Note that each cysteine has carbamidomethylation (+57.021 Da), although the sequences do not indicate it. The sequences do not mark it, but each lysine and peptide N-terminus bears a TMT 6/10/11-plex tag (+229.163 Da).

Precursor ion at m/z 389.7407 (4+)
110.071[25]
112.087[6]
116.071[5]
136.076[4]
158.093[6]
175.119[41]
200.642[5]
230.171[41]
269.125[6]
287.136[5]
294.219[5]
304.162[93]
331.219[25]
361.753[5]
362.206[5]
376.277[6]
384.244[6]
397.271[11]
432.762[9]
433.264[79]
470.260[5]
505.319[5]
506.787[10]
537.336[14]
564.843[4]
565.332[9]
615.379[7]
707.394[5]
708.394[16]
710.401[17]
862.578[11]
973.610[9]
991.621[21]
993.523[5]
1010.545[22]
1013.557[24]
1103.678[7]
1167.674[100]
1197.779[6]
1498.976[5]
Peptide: TPHEKEK
Est. probability: 0.99
Alternatives: nothing close
Elemental formula: C61[13C]12H121N14[15N]3O19
Calculated mass: 1554.9338 Da
Mass error: -0.1 ppm
Bond coverage: 6 of 6
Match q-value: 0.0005
Source protein: Alpha-globin transcription factor CP2 (TFCP2, Q12800)
Protein's organism: Homo sapiens
Neutral mass: 1554.934 Da
Residues whose order the peaks leave open: none
Peak assignments: 110.071 = imm H, 230.171 = tag ion, 331.219 = b1, 376.277 = y1, 505.319 = y2, 537.336 = a3, 564.843 = y5++, 565.332 = b3, 862.578 = y3, 973.610 = y4-H2O, 991.621 = y4

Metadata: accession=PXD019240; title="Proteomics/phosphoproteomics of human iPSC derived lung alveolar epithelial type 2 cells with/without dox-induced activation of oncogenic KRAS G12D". The sample material stems from Homo sapiens. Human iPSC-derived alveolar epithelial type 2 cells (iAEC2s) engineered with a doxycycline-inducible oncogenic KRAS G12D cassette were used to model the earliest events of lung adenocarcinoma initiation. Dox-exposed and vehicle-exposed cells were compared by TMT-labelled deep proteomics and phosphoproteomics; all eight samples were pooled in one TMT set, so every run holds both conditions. Experimental condition: strain: iPSC line with NKX2-1 GFP and SFTPC tdTomato reporters; material: iPSC-derived alveolar epithelial type 2 cells; genotype: doxycycline-inducible KRAS G12D in AAVS1; extract: whole proteome; tmt mix: doxycycline vs vehicle. Enzymatic digestion was performed using trypsin. Instrument = Q Exactive HF-X. The peak lists were processed by MaxQuant, which moves fragments of known charge to their 1+ m/z.